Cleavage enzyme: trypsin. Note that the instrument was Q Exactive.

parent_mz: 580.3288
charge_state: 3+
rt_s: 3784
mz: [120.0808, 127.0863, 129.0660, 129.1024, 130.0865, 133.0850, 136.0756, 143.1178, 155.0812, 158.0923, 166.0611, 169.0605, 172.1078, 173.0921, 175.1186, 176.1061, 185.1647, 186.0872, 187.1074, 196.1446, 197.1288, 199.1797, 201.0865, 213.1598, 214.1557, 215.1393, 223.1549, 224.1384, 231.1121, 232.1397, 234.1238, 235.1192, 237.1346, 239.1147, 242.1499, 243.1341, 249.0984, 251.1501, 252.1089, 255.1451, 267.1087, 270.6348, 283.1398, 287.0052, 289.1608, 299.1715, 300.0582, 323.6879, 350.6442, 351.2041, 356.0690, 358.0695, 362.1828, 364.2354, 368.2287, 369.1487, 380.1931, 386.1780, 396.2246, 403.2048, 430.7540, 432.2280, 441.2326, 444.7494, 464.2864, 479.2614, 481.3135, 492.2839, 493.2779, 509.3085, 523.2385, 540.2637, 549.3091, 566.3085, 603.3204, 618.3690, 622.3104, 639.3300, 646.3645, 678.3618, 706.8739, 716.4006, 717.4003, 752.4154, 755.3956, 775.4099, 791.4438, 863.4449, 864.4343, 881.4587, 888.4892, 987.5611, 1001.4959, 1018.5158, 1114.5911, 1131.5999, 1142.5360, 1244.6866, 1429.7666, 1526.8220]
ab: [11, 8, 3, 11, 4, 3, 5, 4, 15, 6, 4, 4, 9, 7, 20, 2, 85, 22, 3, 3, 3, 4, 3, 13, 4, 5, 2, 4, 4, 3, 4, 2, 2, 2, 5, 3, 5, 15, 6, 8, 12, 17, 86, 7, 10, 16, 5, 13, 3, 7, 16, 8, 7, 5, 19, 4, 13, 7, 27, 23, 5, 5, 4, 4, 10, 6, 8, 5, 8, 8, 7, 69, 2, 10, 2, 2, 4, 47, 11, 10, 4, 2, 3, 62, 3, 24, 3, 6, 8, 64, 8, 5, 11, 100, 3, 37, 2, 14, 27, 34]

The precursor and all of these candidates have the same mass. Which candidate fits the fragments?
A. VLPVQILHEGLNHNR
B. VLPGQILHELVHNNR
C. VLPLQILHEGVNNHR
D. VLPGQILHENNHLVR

The peptide is VLPGQILHELVHNNR (B). Totals of matched b and y ions: 7 for A, 17 for B, 7 for C and 12 for D.

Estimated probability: 0.99
Fragment assignments:
| m/z | ion |
|---|---|
| 127.0863 | internal PG-CO |
| 155.0812 | internal PG |
| 158.0923 | y1-NH3+ |
| 175.1186 | y1+ |
| 185.1647 | a2+ |
| 186.0872 | internal GQ |
| 213.1598 | b2+ |
| 214.1557 | internal QI-CO |
| 215.1393 | internal EL-CO |
| 223.1549 | internal LH-CO |
| 237.1346 | internal VH |
| 239.1147 | internal HE-CO |
| 242.1499 | internal QI |
| 243.1341 | internal EL |
| 249.0984 | internal HE-H2O |
| 251.1501 | internal LH |
| 252.1089 | internal HN |
| 267.1087 | internal HE |
| 270.6348 | y4++ |
| 283.1398 | internal PGQ |
| 289.1608 | y2+ |
| 299.1715 | internal GQI |
| 362.1828 | internal LHE-H2O |
| 364.2354 | internal ILH |
| 380.1931 | internal LHE |
| 386.1780 | y3-NH3+ |
| 396.2246 | internal LPGQ |
| 403.2048 | y3+ |
| 432.2280 | y7-H2O++ |
| 441.2326 | y7++ |
| 479.2614 | internal HELV |
| 493.2779 | internal ILHE |
| 509.3085 | internal PGQIL |
| 523.2385 | y4-NH3+ |
| 540.2637 | y4+ |
| 566.3085 | y9++ |
| 622.3104 | y5-NH3+ |
| 639.3300 | y5+ |
| 646.3645 | internal PGQILH |
| 678.3618 | y11-NH3++ |
| 706.8739 | y12-NH3++ |
| 717.4003 | b13-NH3++ |
| 752.4154 | y6+ |
| 755.3956 | y13-NH3++ |
| 863.4449 | y7-H2O+ |
| 864.4343 | y7-NH3+ |
| 881.4587 | y7+ |
| 987.5611 | b9+ |
| 1001.4959 | y8-NH3+ |
| 1018.5158 | y8+ |
| 1131.5999 | y9+ |
| 1244.6866 | y10+ |
| 1429.7666 | y12+ |
| 1526.8220 | y13+ |